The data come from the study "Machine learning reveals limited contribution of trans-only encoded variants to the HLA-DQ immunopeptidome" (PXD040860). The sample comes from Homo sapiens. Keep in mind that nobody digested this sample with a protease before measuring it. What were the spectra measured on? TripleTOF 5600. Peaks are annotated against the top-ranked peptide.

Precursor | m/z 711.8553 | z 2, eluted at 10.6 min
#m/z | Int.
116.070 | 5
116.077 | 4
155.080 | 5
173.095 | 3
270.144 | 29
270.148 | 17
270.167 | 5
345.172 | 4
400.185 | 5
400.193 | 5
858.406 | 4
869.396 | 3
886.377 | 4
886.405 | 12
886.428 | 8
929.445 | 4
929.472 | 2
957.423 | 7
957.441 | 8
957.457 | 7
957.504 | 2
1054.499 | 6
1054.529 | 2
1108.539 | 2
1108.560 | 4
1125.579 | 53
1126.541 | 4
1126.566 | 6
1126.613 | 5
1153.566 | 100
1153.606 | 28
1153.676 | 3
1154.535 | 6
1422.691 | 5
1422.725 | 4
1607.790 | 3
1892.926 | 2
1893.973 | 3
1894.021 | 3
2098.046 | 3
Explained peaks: 116.070 y1; 173.095 y2; 270.144 y3; 400.193 b4; 886.405 b10; 957.441 b11; 1054.499 b12; 1153.566 b13; 858.406 a10; 929.445 a11
Putative IDs:
1) RGADAAGTGEAPVPGP 0.90
Elemental formula: C59H95N19O22 | Calculated mass: 1421.6899 Da | Share of listed intensity explained: 46% | Cleavages seen: 7 of 15 | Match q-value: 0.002 | Protein match: Immunoglobulin mu Fc receptor (FCMR, O60667) | Taxon: Homo sapiens | Observed mass: 1421.696 Da